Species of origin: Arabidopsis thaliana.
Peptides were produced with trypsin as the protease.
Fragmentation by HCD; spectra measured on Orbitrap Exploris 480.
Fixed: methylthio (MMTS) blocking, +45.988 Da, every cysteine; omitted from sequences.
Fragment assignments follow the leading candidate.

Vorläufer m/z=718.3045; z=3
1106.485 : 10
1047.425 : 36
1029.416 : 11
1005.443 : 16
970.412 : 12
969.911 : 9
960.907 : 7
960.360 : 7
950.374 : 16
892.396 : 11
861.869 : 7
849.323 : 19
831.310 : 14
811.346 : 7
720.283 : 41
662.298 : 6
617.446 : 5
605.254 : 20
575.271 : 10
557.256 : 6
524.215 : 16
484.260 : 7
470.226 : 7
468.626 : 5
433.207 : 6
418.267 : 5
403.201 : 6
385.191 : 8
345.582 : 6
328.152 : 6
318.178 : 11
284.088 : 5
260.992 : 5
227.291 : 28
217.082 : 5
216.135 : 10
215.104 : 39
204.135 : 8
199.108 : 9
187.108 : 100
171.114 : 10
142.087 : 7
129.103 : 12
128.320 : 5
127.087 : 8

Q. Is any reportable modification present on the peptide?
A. Yes. On the peptide: deamidation on N14.

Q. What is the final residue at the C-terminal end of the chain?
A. That is lysine (K).

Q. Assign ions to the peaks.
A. y2 at 204.135, y3 at 318.178, y4 at 433.207, y6 at 605.254, y7 at 720.283, y8 at 849.323, y9 at 950.374, y10 at 1047.425, y10++ at 524.215, y15++ at 811.346, y16++ at 861.869, y18++ at 969.911, b2 at 215.104, b9 at 1005.443, b10 at 1106.485, y1-H2O at 129.103, y8-H2O at 831.310, y10-H2O at 1029.416, y18-H2O++ at 960.907, a2 at 187.108, int(TP-CO) at 171.114, int(TP) at 199.108, int(SK) at 216.135, int(SE) at 217.082, int(ETP) at 328.152, y18++ 13C at 970.412

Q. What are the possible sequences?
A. DVSETSKEETPTEN[Deamidated]GDDNGK
ID confidence: very strong
Other candidates: nothing close

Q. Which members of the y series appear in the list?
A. y2, y3, y4, y6, y7, y8, y9, y10, y15, y16 and y18.